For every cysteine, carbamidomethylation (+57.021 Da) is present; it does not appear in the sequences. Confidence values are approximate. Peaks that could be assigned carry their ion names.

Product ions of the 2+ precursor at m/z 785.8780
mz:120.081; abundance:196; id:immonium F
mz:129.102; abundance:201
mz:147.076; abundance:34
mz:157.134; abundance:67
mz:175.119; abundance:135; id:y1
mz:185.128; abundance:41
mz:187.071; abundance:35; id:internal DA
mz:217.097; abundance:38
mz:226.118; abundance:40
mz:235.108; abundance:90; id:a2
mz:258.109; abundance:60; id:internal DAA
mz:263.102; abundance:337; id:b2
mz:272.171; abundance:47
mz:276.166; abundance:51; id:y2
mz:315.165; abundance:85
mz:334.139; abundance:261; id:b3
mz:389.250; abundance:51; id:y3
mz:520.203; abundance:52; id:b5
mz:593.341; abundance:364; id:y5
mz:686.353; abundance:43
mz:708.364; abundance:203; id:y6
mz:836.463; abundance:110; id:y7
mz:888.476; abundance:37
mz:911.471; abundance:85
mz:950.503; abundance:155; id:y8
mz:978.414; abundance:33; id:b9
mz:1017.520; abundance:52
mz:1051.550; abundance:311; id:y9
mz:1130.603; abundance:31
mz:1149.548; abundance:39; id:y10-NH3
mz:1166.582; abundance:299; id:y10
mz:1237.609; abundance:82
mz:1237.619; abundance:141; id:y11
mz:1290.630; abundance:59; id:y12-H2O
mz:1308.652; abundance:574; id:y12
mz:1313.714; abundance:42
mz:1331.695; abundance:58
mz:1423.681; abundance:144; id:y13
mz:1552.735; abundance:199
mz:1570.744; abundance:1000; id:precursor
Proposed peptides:
1. FDAADTNKDGFLTR (confident)
Chemical formula: C68H103N19O24; Precursor error: -0.6 ppm; Bond coverage: 12 of 13; Measured neutral mass: 1569.741 Da; Residues whose order the peaks leave open: G10-F11

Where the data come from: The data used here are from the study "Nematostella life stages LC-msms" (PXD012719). The sample comes from Nematostella vectensis. Cleaved with trypsin. Measured on Q Exactive. Fragment peaks have been charge-reduced to 1+ wherever their charge could be determined.